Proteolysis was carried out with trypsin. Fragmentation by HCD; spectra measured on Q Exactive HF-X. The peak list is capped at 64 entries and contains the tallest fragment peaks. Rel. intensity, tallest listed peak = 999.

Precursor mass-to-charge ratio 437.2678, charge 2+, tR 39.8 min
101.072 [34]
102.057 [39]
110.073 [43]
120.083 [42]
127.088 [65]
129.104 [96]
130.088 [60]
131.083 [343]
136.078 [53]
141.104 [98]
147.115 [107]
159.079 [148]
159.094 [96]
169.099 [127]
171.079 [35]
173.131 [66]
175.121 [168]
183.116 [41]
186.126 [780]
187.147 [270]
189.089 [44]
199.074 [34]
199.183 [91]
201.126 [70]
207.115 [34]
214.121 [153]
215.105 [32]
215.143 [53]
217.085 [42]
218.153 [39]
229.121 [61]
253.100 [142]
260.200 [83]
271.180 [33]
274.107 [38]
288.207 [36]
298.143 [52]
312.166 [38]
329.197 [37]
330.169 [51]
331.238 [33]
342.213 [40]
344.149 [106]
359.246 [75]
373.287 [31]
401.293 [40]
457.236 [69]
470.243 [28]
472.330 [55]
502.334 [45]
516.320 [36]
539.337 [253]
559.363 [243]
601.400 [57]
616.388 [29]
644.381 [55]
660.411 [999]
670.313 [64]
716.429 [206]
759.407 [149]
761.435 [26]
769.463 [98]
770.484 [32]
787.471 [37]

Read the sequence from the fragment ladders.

A neutral mass of 872.521 Da follows from the precursor at m/z 437.2678 with charge 2+.

y ions read from the C-terminal end; the starting point is water plus a proton (19.018):
y1 175.121: +156.103 = R
y2 288.207: +113.086 = L/I
y3 359.246: +71.039 = A
y4 472.330: +113.084 = L/I
y5 559.363: +87.033 = S
y6 660.411: +101.048 = T
Step from the final y ion to the whole peptide (MH+): 213.12 = tentatively G + R, or N + V, order unknown

The steps fix <213.12>TSLALR, where a mass stands for residues that they leave open. L stands for leucine or isoleucine, which have the same mass.

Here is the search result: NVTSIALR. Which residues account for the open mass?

Gap 213.12 -> NV (213.111)
The whole peptide comes to 872.508 Da, against 872.521 measured.

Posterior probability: 0.99
Identified fragments:
175.121	y1
186.126	a2
214.121	b2
271.180	y2-NH3
288.207	y2
298.143	b3-NH3
359.246	y3
472.330	y4
559.363	y5
660.411	y6